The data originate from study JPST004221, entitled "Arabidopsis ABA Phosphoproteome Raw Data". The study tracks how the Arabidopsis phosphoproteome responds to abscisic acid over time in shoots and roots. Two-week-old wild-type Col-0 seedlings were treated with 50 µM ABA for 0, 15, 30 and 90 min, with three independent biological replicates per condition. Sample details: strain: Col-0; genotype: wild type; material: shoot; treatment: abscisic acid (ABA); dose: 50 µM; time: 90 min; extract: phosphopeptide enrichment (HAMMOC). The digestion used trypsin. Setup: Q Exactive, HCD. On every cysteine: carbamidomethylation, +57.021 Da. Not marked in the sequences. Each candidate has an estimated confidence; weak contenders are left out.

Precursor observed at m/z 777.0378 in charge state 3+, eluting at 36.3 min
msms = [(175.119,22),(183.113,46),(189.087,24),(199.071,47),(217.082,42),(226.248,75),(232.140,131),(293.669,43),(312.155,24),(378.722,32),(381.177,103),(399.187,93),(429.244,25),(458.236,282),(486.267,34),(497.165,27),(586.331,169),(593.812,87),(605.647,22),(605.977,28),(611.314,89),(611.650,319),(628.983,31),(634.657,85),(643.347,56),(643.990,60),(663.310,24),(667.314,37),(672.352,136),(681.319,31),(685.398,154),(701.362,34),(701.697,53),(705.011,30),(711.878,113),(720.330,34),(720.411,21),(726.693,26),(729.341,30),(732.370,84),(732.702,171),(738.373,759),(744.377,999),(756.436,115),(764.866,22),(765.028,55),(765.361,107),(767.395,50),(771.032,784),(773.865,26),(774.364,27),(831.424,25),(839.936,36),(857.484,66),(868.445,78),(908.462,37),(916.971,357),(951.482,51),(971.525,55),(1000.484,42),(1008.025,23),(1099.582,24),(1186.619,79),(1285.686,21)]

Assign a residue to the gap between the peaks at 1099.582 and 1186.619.
A residue mass of 87.032, that of serine (S), matches the observed gap of 87.037.

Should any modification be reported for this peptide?
Yes, namely phosphorylation on S4.

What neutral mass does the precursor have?
Neutral mass: 2328.092 Da; formula: (m/z − 1.00728) × 3.

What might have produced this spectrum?
ESLS(+79.97)PGQQHVSQNTAVKPEGR
How sure: 0.99
Competing matches: none in contention

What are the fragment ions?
{"precursor-H3PO4+++": 744.38, "precursor-H2O+++": 771.03, "y17++": 916.97, "y4+": 458.24, "y5+": 586.33, "y6+": 685.40, "y2+": 232.14, "y7+": 756.44, "y13++": 711.88, "b4-H3PO4+": 399.19, "y11++": 593.81, "y11+": 1186.62, "y16++": 868.45, "y8+": 857.48, "y12++": 643.35, "y9+": 971.53, "y18-H3PO4++": 951.48, "y14-NH3++": 767.40, "b2-H2O+": 199.07, "y5++": 293.67, "b2+": 217.08, "y18+++": 667.31, "y17-NH3++": 908.46, "y15++": 839.94, "y9++": 486.27, "y7++": 378.72, "b7-H3PO4+": 681.32, "y19+++": 705.01, "b4+": 497.17, "b15-H3PO4++ M+1": 774.36, "b15-H3PO4++": 773.87, "y15-NH3++": 831.42, "y8++": 429.24, "a2+": 189.09, "b3-H2O+": 312.16, "y10+": 1099.58, "y19-H3PO4++": 1008.03, "y1+": 175.12, "y12+": 1285.69}